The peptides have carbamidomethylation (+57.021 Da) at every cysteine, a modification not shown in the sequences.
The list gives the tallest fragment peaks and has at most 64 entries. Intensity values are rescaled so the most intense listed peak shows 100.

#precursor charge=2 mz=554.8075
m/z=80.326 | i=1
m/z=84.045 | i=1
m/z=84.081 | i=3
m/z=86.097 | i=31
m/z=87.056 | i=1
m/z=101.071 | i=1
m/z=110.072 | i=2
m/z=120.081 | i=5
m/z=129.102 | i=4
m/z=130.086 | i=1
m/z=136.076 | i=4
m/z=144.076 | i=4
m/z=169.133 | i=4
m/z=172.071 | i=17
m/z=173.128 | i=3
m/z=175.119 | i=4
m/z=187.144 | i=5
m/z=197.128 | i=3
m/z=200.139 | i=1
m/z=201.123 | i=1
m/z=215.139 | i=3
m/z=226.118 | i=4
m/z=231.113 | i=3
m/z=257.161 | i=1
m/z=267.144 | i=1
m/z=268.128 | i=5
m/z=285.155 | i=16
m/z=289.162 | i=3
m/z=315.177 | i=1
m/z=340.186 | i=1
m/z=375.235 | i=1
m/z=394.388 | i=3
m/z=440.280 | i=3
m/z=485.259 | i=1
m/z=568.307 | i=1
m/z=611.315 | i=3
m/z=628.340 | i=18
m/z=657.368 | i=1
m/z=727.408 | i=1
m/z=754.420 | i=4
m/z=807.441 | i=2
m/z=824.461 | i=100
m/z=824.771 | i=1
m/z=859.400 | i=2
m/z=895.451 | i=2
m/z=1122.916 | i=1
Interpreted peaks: y_8 = 824.461 | immonium L/I = 86.097 | y_6 = 628.340 | b_2 = 172.071 | b_3 = 285.155 | b_3-NH3 = 268.128 | a_2 = 144.076 | internal-PV-CO = 169.133 | y_1 = 175.119 | y_3 = 289.162 | y_6-NH3 = 611.315 | internal-PV = 197.128 | y_8-NH3 = 807.441 | y_7 = 727.408 | a_3 = 257.161 | immonium E-H2O = 84.045 | b_3-H2O = 267.144 | internal-PLE = 340.186 | a_1 = 87.056
Call: NGIPVPLEGGR
Match probability: 99%
Modified residues: none
Calculated mass: 1107.6037 Da
Matched intensity: 77%
Bond coverage: 6 of 10
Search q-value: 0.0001
Measured neutral mass: 1107.600 Da

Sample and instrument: The sample material stems from Schistosoma mansoni. Sample details: material: esophageal fragment of adult worm; time: adult, 45 days after mouse infection. Enzyme used for proteolysis: trypsin. Instrument | Q Exactive HF.